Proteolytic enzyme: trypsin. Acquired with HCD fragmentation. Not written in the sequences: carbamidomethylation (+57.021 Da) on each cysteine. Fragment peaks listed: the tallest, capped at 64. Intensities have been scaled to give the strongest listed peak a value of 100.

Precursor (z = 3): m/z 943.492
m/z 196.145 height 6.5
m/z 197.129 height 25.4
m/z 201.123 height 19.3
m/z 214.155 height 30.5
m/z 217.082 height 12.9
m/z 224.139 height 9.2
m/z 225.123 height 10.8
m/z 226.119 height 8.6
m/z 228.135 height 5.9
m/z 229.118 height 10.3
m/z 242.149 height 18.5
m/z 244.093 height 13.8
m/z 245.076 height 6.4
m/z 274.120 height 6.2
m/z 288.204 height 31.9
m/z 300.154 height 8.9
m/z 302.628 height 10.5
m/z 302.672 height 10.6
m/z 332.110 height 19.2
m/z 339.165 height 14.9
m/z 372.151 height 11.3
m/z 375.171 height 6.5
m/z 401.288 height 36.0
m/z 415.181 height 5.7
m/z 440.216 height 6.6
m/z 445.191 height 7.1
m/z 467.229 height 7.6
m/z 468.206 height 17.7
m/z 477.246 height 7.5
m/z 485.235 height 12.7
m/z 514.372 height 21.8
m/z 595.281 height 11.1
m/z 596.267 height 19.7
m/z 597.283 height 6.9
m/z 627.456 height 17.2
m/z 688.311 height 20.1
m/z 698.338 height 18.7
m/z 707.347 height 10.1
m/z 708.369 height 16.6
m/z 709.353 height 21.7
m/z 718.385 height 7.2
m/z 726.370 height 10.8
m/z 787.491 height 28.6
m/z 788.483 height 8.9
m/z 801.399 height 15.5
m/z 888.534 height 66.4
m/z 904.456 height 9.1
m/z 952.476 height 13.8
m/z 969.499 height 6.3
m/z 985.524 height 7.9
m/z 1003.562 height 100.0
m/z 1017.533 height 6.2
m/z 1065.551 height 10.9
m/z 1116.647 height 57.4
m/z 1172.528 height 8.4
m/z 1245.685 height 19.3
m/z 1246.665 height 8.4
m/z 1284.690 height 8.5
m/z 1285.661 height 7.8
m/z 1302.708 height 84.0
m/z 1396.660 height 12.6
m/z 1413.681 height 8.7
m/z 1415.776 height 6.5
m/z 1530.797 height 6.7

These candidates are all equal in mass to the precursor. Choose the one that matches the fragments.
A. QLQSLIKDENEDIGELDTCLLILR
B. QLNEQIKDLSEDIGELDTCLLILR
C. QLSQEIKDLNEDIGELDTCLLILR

The answer is QLNEQIKDLSEDIGELDTCLLILR, option B.

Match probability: 0.99
Assignments: y8+ 1003.562, y11+ 1302.708, y7+ 888.534, y9+ 1116.647, y3+ 401.288, y2+ 288.204, a2+ 214.155, y6+ 787.491, y4+ 514.372, b6-NH3+ 709.353, b5-NH3+ 596.267, y10+ 1245.685, LS internal 201.123, SED internal 332.110, b12-H2O++ 698.338, b2+ 242.149, b4-NH3+ 468.206, y5+ 627.456, b6-H2O+ 708.369, b3-NH3+ 339.165, b8-NH3+ 952.476, NE internal 244.093, SE internal 217.082, b4+ 485.235, b12-NH3+ 1396.660, NEQ internal 372.151, b5-H2O+ 595.281, b9-NH3+ 1065.551, b2-NH3+ 225.123, b6+ 726.370, DL internal 229.118, b12++ 707.347, b2-H2O+ 224.139, b16-H2O++ 904.456, IGE internal 300.154, b12+ 1413.681, y11-H2O+ 1284.690, b4-H2O+ 467.229, DLSE internal 445.191, y13+ 1530.797, y12+ 1415.776, TCL internal 375.171, ED internal 245.076, b8+ 969.499, CL internal 274.120, LN internal 228.135, EDIG internal 415.181